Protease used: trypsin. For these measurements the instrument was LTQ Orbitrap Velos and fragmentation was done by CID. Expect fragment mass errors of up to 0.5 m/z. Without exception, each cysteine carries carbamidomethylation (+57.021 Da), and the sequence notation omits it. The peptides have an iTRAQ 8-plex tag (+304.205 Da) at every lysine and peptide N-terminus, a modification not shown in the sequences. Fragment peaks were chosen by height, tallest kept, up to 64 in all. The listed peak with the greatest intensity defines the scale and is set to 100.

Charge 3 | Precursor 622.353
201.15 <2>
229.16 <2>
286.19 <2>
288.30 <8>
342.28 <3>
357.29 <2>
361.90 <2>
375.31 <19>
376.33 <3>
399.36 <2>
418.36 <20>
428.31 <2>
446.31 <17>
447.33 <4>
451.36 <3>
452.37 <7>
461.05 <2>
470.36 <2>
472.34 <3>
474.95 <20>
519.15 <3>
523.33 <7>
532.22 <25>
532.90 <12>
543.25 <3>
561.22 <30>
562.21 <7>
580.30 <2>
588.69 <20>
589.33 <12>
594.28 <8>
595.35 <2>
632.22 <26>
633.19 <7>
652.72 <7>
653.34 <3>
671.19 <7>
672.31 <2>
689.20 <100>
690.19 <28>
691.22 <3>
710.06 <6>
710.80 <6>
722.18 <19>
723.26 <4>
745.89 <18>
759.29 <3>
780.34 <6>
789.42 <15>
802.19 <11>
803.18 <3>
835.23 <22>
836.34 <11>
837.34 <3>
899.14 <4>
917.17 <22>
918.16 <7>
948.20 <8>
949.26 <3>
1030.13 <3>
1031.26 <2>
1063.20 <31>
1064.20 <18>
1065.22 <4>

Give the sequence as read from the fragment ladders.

The precursor has m/z 622.353 and charge 3+, which gives a neutral mass of 1864.037 Da.

y series, reading in from the C-terminus, initial value water plus a proton (19.018):
y? 375.31: +356.29 = residues left unassigned
y? 446.31: +71.00 = A
y? 561.22: +114.91 = D
y? 632.22: +71.00 = A
y? 689.20: +56.98 = G
y? 802.19: +112.99 = L/I
y? 917.17: +114.98 = D
Difference between MH+ and the last y ion: 947.87 = residues left unassigned

Here is the b series, read from the N-terminus and starting from a proton (1.007):
b? 594.28: +593.27 = a gap, perhaps C(+57.02) + E, after taking off the terminal +304.21
b? 722.18: +127.90 = Q
b? 835.23: +113.05 = L/I
b? 948.20: +112.97 = L/I
b? 1063.20: +115.00 = D

Sequence with mass gaps: [593.27 Da]QLLDLGADA[356.29 Da]. L = Leu or Ile.

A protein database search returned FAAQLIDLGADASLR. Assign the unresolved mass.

- [+304.2054]-FAA: calculated 593.348, observed 593.27
- SLR: calculated 356.217, observed 356.29
Peptide mass: 1864.036 Da (calculated).

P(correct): 99%
Assigned peaks:
* 375.31 = y3
* 376.33 = y3 iso1
* 418.36 = b5^2
* 446.31 = y4
* 447.33 = y4 iso1
* 532.22 = b7^2
* 561.22 = y5
* 562.21 = y5 iso1
* 588.69 = b8^2
* 594.28 = b3
* 595.35 = b3 iso1
* 632.22 = y6
* 633.19 = y6 iso1
* 652.72 = b10^2
* 689.20 = y7
* 690.19 = y7 iso1
* 722.18 = b4
* 723.26 = b4 iso1
* 745.89 = b12^2
* 780.34 = b13-H2O^2
* 789.42 = b13^2
* 802.19 = y8
* 803.18 = y8 iso1
* 835.23 = b5
* 836.34 = b5 iso1
* 917.17 = y9
* 918.16 = y9 iso1
* 948.20 = b6
* 949.26 = b6 iso1
* 1063.20 = b7
* 1064.20 = b7 iso1